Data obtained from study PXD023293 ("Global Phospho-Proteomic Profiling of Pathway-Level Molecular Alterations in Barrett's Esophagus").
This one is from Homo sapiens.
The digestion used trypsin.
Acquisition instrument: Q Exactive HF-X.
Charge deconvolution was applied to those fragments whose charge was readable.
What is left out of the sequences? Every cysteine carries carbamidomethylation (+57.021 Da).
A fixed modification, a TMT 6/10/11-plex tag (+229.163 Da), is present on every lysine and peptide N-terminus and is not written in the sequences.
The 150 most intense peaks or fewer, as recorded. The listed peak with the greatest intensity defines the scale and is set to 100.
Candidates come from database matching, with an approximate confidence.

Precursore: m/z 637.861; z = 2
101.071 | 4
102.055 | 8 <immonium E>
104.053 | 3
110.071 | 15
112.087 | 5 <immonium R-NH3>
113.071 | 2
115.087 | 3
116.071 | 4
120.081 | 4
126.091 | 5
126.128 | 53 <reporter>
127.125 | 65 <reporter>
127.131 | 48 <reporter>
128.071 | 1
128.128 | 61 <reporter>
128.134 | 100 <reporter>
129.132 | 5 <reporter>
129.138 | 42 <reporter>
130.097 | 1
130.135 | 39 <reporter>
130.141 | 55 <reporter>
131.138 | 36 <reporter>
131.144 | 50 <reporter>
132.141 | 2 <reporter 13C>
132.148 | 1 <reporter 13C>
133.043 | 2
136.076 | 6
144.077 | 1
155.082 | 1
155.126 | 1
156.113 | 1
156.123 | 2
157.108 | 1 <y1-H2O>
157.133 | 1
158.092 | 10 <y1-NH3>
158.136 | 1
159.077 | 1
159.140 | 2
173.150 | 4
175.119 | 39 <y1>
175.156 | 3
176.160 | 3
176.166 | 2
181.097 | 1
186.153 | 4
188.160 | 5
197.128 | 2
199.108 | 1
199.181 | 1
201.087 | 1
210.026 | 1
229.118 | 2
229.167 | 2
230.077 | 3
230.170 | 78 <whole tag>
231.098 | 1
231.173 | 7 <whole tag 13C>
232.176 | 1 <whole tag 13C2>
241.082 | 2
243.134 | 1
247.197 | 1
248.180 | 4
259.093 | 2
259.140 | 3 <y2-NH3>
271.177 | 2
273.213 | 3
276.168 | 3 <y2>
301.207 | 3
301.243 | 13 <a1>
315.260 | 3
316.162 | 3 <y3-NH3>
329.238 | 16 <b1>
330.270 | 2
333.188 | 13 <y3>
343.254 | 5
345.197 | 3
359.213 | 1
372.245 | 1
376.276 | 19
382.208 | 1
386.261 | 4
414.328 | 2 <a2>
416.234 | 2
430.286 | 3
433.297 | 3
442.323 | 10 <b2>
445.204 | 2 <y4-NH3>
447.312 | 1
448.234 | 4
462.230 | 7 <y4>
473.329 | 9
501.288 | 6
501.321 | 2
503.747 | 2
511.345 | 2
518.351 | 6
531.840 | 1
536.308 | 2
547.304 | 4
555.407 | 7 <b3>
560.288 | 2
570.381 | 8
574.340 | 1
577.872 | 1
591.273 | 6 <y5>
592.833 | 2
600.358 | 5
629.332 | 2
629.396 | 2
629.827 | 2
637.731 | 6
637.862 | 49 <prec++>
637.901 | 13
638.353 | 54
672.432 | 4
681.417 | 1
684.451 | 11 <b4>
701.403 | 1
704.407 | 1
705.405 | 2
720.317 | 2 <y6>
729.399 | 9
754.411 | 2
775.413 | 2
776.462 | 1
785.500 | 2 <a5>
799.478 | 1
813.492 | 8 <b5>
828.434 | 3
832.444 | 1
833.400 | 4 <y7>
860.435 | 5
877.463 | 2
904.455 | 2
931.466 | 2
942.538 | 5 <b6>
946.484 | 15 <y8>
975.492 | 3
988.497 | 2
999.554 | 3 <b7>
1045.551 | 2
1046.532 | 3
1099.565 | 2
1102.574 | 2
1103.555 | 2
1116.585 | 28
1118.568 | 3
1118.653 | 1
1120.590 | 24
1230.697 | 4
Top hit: VLLQ(deam)EEGTR, almost certain, 99%
Chemical formula: C52[13C]4H96N13[15N]O19
Calculated mass: 1273.7081 Da
Matched intensity: 68%
Cleavages seen: 8 of 8
Source protein: Desmoplakin (DSP, P15924)
Observed mass: 1273.707 Da
Stretches of unproven order: none